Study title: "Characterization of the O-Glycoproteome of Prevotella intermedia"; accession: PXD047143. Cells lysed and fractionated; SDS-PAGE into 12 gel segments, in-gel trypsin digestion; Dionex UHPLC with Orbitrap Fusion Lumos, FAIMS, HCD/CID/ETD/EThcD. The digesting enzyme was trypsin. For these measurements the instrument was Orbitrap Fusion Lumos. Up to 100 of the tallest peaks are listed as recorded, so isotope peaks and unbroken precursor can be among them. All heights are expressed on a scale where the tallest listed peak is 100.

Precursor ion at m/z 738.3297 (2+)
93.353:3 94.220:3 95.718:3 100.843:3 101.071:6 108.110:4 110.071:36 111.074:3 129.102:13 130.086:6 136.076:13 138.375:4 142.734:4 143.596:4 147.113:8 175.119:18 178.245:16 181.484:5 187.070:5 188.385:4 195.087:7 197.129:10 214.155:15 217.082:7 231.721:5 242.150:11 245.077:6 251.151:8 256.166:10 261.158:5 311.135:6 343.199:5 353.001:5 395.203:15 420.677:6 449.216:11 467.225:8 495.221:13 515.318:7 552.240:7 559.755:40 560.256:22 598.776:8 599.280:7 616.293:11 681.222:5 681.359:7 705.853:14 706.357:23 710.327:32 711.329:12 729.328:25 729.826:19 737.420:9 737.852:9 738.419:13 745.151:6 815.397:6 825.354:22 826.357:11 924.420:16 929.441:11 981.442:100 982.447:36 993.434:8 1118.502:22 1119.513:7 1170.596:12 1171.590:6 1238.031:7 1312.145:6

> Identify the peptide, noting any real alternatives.
EDIHGVDWEGYR
Confidence: 0.99
Alternative assignments: none

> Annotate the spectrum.
110.071	H immonium
111.074	H immonium isotope
136.076	Y immonium
175.119	y1
187.070	int(EG)
195.087	int(HG)
217.082	a2
245.077	b2
251.151	int(IH)
395.203	y3
467.225	a4
495.221	b4
552.240	b5
559.755	y9^2+
560.256	y9^2+ isotope
616.293	y10^2+
710.327	y5
711.329	y5 isotope
729.328	prec-H2O^2+
729.826	prec-H2O^2+ isotope
825.354	y6
826.357	y6 isotope
924.420	y7
981.442	y8
982.447	y8 isotope
1118.502	y9
1119.513	y9 isotope